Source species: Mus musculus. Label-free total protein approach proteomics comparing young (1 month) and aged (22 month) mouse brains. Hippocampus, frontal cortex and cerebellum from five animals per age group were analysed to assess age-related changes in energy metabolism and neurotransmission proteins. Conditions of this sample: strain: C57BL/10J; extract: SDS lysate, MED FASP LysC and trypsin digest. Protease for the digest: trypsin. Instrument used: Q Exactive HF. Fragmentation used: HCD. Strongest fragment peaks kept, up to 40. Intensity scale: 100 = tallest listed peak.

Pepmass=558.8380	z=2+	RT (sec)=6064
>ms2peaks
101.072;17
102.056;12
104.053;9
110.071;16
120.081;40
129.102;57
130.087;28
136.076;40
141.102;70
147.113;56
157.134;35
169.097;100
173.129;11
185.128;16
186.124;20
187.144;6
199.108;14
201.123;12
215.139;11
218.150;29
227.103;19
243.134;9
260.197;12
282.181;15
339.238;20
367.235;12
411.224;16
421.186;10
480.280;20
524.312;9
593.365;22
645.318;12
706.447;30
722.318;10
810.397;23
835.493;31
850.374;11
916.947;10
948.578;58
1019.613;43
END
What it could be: {"PALELLGYLK": "near certain"}
Mods: none | Mass error: +2.1 ppm | Cleavages seen: 8 of 9 | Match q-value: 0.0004 | Protein match: Small ribosomal subunit protein mS29 (Dap3, Q9ER88) | Position in protein: 97-106 | Neutral mass: 1115.661 Da | Residues the ladder does not order: G7-Y8
Marked peaks:
m/z 102.06: immonium E
m/z 129.10: y1-H2O
m/z 130.09: y1-NH3
m/z 136.08: immonium Y
m/z 141.10: a2
m/z 147.11: y1
m/z 157.13: AL-CO internal
m/z 169.10: b2
m/z 185.13: AL internal
m/z 215.14: LE-CO internal
m/z 243.13: LE internal
m/z 260.20: y2
m/z 282.18: b3
m/z 411.22: b4
m/z 480.28: y4
m/z 524.31: b5
m/z 593.37: y5
m/z 706.45: y6
m/z 835.49: y7
m/z 948.58: y8
m/z 1019.61: y9